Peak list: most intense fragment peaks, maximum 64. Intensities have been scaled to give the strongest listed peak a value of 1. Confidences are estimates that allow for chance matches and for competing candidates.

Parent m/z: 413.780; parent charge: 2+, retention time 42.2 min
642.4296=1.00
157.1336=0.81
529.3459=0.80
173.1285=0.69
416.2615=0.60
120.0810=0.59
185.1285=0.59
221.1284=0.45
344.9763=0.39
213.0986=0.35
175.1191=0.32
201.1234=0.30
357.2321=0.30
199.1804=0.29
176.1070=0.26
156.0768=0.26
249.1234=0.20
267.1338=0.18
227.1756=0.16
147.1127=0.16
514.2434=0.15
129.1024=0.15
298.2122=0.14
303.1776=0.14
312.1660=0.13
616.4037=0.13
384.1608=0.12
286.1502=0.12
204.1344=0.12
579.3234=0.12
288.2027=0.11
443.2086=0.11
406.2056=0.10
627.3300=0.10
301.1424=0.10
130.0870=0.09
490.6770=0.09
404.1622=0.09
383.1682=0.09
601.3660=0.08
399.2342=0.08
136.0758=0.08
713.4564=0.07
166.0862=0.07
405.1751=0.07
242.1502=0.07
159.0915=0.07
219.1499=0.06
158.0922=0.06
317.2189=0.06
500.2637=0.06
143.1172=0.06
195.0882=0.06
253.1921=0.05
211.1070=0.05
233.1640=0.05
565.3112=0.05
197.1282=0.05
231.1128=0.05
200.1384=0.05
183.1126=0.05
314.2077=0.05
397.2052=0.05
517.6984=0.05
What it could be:
  ALLLLQR: 0.75
  something else: 0.25
Neutral mass: 825.545 Da
Ion assignments: 157.1336 a2, 158.0922 y1-NH3, 175.1191 y1, 185.1285 b2, 286.1502 y2-NH3, 298.2122 b3, 303.1776 y2, 399.2342 y3-NH3, 416.2615 y3, 529.3459 y4, 642.4296 y5

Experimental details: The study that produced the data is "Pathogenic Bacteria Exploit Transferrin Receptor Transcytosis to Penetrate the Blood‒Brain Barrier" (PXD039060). The sample material stems from Homo sapiens. Experimental condition: strain: HBMEC (human brain microvascular endothelial cells). The enzyme used for digestion was trypsin. Fragmentation was carried out by HCD, with Q Exactive HF as the instrument.